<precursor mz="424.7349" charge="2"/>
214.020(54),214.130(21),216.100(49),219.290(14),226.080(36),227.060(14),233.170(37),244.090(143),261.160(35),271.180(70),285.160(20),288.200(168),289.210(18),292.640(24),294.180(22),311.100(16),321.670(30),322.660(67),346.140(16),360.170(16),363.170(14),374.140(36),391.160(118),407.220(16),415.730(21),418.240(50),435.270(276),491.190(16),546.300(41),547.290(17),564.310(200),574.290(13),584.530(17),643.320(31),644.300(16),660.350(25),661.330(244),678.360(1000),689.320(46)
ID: GINEFLR [95%]
Mods: none
Elemental formula: C38H61N11O11
Calculated monoisotopic mass: 847.4552 Da
Precursor mass error: +0.1 ppm
Share of listed intensity explained: 80%
Precursor neutral mass: 847.455 Da
Residues the ladder does not order: G1-I2, L6-R7
Peak labels:
288.20: y2 +LR
435.27: y3 +F
564.31: y4 +E
678.36: y5 +N
285.16: b3 +GIN
271.18: y2-NH3
418.24: y3-NH3
546.30: y4-H2O
547.29: y4-NH3
660.35: y5-H2O
661.33: y5-NH3
415.73: precursor-H2O^2+
226.08: internal NE-H2O
244.09: internal NE
261.16: internal FL
391.16: internal NEF

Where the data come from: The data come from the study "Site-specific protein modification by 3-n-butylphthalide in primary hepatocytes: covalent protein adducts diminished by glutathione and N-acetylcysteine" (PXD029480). The analysed material came from Rattus norvegicus. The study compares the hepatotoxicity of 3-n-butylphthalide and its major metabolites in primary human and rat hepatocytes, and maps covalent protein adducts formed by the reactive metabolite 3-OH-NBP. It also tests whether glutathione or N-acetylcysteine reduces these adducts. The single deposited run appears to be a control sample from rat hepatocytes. Primary rat hepatocyte proteins digested and analysed by LC-MS/MS on a Q Exactive HF-X to identify 3-OH-NBP-modified Cys, Lys and Ser sites. Digestion was done with trypsin. Note that the instrument was Q Exactive HF-X.